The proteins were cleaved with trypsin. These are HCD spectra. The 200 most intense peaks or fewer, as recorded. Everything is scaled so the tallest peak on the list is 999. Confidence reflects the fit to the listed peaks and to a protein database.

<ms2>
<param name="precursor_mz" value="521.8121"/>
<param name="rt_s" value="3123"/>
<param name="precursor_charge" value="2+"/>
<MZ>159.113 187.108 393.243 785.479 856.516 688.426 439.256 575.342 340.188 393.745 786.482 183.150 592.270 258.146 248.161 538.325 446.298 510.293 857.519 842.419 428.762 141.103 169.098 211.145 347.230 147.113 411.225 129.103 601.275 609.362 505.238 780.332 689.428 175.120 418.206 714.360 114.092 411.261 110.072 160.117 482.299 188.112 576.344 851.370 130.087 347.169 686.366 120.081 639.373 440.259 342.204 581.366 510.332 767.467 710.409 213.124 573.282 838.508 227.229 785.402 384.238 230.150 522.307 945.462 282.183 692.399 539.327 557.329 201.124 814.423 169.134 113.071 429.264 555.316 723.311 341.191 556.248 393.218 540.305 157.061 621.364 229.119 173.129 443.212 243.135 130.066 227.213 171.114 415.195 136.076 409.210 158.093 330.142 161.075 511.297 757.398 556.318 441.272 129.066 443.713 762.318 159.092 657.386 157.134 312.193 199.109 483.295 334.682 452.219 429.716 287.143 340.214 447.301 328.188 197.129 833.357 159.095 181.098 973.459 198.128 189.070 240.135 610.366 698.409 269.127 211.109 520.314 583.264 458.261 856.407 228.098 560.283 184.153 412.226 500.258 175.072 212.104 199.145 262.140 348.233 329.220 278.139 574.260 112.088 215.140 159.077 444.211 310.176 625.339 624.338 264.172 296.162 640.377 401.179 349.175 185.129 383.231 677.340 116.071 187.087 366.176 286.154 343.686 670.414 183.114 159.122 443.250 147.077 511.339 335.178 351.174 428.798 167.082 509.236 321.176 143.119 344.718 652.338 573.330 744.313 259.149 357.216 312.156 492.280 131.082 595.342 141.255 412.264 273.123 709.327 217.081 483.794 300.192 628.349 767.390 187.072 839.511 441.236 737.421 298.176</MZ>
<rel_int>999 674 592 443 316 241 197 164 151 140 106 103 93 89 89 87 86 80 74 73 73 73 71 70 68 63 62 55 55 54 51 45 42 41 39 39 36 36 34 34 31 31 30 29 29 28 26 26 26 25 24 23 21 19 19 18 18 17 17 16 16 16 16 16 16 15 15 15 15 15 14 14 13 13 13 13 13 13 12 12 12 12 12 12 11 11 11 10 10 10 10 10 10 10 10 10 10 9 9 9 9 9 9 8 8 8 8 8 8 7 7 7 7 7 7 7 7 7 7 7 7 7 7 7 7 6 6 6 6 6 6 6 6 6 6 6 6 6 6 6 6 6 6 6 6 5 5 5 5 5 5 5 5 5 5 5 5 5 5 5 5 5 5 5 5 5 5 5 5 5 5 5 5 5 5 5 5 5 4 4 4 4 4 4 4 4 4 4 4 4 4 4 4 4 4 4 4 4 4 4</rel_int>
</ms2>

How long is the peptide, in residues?
Peptide length = 10 residues.

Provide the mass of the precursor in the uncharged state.
A neutral mass of 1041.610 Da follows from (m/z − 1.00728) × 2.

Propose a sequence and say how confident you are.
  SVAPLEVVTK [secure]

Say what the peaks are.
129.10 [y1-18]; 130.09 [y1-17]; 143.12 [int VA-28]; 147.11 [y1]; 159.11 [a2]; 160.12 [a2 13C]; 169.10 [b2-18]; 171.11 [int VA]; 173.13 [int VT-28]; 183.11 [int VT-18]; 183.15 [int PL-28]; 184.15 [int PL-28 13C]; 187.11 [b2]; 188.11 [b2 13C]; 199.15 [int VV]; 201.12 [int VT]; 211.11 [int EV-18]; 211.15 [int PL]; 215.14 [int LE-28]; 229.12 [int EV]; 230.15 [a3]; 240.14 [b3-18]; 243.14 [int LE]; 248.16 [y2]; 258.15 [b3]; 259.15 [b3 13C]; 282.18 [int APL]; 300.19 [int VVT]; 310.18 [int EVV-18]; 328.19 [int EVV]; 329.22 [y3-18]; 340.19 [int PLE]; 341.19 [int PLE 13C]; 342.20 [int LEV]; 344.72 [y6^2+]; 347.23 [y3]; 348.23 [y3 13C]; 384.24 [y7-18^2+]; 393.24 [y7^2+]; 393.75 [y7^2+ 13C]; 411.23 [int APLE]; 412.23 [int APLE 13C]; 428.76 [y8^2+]; 429.26 [y8^2+ 13C]; 439.26 [int PLEV]; 440.26 [int PLEV 13C]; 441.27 [int LEVV]; 446.30 [y4]; 447.30 [y4 13C]; 538.33 [int PLEVV]; 539.33 [int PLEVV 13C]; 557.33 [y5-18]; 575.34 [y5]; 576.34 [y5 13C]; 639.37 [int PLEVVT]; 640.38 [int PLEVVT 13C]; 670.41 [y6-18]; 688.43 [y6]; 689.43 [y6 13C]; 767.47 [y7-18]; 785.48 [y7]; 786.48 [y7 13C]; 838.51 [y8-18]; 839.51 [y8-18 13C]; 856.52 [y8]; 857.52 [y8 13C]